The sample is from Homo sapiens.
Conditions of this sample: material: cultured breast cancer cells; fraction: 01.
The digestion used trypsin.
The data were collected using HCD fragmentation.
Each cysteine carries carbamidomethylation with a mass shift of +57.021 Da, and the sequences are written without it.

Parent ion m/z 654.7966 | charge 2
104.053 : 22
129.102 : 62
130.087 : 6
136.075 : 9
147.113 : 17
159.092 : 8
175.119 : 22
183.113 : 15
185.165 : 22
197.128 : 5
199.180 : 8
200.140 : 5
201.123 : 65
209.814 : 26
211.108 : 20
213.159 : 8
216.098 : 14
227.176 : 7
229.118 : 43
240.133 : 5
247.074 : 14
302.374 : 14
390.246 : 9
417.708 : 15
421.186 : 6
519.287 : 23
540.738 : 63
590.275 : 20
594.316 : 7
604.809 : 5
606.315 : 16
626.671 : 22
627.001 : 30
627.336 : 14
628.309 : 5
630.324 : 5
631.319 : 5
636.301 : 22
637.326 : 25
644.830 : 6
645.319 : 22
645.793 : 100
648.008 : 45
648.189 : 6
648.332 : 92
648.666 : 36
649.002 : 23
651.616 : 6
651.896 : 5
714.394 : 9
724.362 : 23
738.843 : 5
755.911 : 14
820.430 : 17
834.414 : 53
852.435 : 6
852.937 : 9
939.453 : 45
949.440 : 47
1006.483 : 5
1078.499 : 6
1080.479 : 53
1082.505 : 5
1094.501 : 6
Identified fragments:
147.113 → y1 +K
390.246 → y3 +RS
519.287 → y4 +E
648.332 → y5 +E
834.414 → y6 +W
417.708 → y6++
949.440 → y7 +D
1080.479 → y8 +M
540.738 → y8++
590.275 → y9++ +V
229.118 → b2 +EV
129.102 → y1-H2O
130.087 → y1-NH3
630.324 → y5-H2O
211.108 → b2-H2O
201.123 → a2
645.793 → precursor-H2O++
247.074 → int. MD
104.053 → immonium M
159.092 → immonium W
ID: EVMDWEERSK
Match confidence: firm
Mods: none; Chemical formula: C55H85N15O20S; Theoretical neutral mass: 1307.5816 Da; Mass error: -2.3 ppm; Matched intensity: 54%; Bond coverage: 8 of 9; Protein: Mitogen-activated protein kinase 9 (MAPK9, P45984); Protein positions: 359-368; Taxon: Homo sapiens; Measured neutral mass: 1307.579 Da; Residues the ladder does not order: R8-S9